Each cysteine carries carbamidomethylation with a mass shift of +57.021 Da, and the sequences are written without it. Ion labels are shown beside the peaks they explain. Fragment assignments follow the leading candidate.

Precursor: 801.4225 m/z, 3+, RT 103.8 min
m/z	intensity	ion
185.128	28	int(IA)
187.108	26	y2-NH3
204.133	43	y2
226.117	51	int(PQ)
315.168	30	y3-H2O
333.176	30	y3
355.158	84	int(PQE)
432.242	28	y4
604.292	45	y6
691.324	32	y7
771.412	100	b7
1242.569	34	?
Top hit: MVGRVEVPQEAFIAALSGDVEGK
Conf.: 0.90
Alternative assignments: nothing close
Elemental formula: C105H172N28O34S
Precursor mass error: +6.0 ppm
Matched intensity: 94%
Cleavages seen: 6 of 22
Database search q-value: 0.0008
Protein: Elongation factor 4 (lepA, A0AAJ5VDQ4)
Position in protein: 592-614
Neutral mass: 2401.246 Da
Stretches of unproven order: M1-V7, P8-L16, G18-D19, G22-K23

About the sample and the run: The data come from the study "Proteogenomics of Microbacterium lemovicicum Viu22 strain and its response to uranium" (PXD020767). The sample was obtained from Microbacterium sp. LEw-1055. Shotgun proteomics of the bacterium Microbacterium lemovicicum Viu22 exposed to 10 µM uranyl nitrate versus an untreated control, sampled at 30 min, 4 h and 24 h. Proteins were identified against a database derived from the strain's complete genome. Experimental condition: strain: Viu22. Proteins were digested with trypsin. The mass spectrometer used for acquisition was Q Exactive HF.